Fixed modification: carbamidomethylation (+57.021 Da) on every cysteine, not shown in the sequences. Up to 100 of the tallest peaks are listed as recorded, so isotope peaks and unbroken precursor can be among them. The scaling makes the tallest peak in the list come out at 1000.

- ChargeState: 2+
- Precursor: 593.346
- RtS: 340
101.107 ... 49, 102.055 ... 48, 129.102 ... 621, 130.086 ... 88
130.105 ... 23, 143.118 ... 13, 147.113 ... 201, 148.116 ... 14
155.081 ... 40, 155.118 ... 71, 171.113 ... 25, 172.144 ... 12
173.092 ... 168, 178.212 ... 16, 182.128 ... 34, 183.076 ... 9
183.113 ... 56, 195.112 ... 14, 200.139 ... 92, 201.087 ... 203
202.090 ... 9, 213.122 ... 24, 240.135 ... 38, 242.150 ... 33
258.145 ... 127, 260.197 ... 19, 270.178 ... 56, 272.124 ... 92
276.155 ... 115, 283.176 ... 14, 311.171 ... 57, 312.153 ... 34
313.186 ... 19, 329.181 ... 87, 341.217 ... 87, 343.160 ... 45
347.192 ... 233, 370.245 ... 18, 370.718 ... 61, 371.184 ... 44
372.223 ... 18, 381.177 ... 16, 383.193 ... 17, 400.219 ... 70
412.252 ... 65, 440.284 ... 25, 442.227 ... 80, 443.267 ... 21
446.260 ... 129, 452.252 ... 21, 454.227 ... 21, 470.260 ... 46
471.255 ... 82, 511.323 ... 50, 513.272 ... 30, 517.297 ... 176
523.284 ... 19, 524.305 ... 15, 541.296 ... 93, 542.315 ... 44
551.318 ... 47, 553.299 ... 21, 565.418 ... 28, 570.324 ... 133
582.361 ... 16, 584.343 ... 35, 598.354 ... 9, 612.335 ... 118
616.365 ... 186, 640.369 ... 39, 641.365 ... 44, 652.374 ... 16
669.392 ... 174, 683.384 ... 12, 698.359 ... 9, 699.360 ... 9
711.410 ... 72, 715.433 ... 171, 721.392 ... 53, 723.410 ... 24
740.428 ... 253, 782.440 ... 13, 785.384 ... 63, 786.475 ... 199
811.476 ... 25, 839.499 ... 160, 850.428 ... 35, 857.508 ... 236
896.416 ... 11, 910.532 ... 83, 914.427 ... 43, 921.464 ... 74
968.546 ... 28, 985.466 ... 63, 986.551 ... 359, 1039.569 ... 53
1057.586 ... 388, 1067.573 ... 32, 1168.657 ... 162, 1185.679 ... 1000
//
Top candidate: KAEAAVVAVAEK [0.99]
Chemical formula: C52H92N14O17
Bond coverage: 11 of 11
Order taken from the database: none
Assignments: y1 at 147.113, y2 at 276.155, y3 at 347.192, y4 at 446.260, y5 at 517.297, y6 at 616.365, y7 at 715.433, y8 at 786.475, y9 at 857.508, y10 at 986.551, y11 at 1057.586, b2 at 200.139, b3 at 329.181, b4 at 400.219, b5 at 471.255, b6 at 570.324, b7 at 669.392, b8 at 740.428, b8++ at 370.718, b9 at 839.499, b10 at 910.532, b11 at 1039.569, y1-H2O at 129.102, y1-NH3 at 130.086, y2-H2O at 258.145, y6-H2O at 598.354, y10-H2O at 968.546, b2-H2O at 182.128, b2-NH3 at 183.113, b3-H2O at 311.171, b3-NH3 at 312.153, b4-NH3 at 383.193, b5-NH3 at 454.227, b6-NH3 at 553.299, a1 at 101.107, a2 at 172.144, a4 at 372.223, parent-H2O++ at 584.343, parent at 1185.679, internal AV-CO at 143.118, internal AV at 171.113, internal AE-CO at 173.092, internal AE-H2O at 183.076, internal AE at 201.087, internal AAV at 242.150, internal AVV at 270.178, internal AEA at 272.124, internal AAVV at 341.217, internal AEAA at 343.160, immonium E at 102.055, y1-H2O isotope at 130.105, y1 isotope at 148.116, internal AE isotope at 202.090

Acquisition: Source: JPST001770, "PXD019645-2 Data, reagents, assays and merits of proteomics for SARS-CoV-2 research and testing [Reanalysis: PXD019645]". Digestion protease: trypsin. Instrument: Orbitrap Fusion Lumos.